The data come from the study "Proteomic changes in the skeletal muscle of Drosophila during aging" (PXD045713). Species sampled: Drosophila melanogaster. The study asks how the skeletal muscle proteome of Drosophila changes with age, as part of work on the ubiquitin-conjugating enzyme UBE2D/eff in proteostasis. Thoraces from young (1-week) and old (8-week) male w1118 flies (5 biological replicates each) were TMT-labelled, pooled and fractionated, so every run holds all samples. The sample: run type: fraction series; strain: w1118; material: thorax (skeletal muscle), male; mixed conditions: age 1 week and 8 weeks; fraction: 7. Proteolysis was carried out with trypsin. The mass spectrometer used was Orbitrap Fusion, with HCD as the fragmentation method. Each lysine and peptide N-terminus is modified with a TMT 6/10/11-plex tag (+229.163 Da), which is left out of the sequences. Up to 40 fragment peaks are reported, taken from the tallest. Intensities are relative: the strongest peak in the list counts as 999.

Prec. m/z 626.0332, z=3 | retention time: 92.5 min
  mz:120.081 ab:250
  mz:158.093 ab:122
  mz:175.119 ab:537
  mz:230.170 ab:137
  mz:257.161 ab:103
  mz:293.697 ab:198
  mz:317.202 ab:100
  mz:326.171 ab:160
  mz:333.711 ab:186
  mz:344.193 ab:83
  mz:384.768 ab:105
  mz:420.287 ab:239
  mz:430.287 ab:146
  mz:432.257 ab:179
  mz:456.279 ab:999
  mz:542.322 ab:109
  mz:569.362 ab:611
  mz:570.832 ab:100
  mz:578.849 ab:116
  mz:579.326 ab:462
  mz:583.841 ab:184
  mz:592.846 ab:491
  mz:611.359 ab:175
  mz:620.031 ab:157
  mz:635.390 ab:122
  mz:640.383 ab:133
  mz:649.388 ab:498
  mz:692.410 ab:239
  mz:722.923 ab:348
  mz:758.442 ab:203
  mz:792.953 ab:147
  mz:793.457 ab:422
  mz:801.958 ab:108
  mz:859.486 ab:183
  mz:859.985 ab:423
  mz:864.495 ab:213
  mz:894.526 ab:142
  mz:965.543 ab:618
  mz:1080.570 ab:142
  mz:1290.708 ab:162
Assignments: 175.119 is y1, 432.257 is y4, 579.326 is y5, 692.410 is y6, 793.457 is y7, 864.495 is y8, 965.543 is y9, 1080.570 is y10, 1290.708 is y12, 317.202 is b1, 430.287 is b2, 293.697 is b3(2+), 456.279 is b6(2+), 542.322 is b8(2+), 592.846 is b9(2+), 649.388 is b10(2+), 722.923 is b11(2+), 758.442 is b12(2+), 801.958 is b13(2+), 158.093 is y1-NH3, 257.161 is y2-NH3, 344.193 is y3-NH3, 569.362 is b3-NH3, 333.711 is b4-NH3(2+), 894.526 is b6-NH3, 583.841 is b9-H2O(2+), 640.383 is b10-H2O(2+), 792.953 is b13-H2O(2+), 620.031 is parent-H2O(3+), 326.171 is int. PLD, 120.081 is imm. F, 230.170 is cleaved tag
Leading candidate: SIRPLDTATIFASVR
Posterior probability: 0.99
Molecular formula: C81[13C]4H143N22[15N]O24
Calculated mass: 1875.0781 Da
Mass error: -0.2 ppm
Bond coverage: 13 of 14
From protein: Pyruvate dehydrogenase E1 component subunit beta, mitochondrial (Pdhb, Q7K5K3)
Position in protein: 266-280
Taxon: Drosophila melanogaster
Order not fixed by the main ion series: P4-L5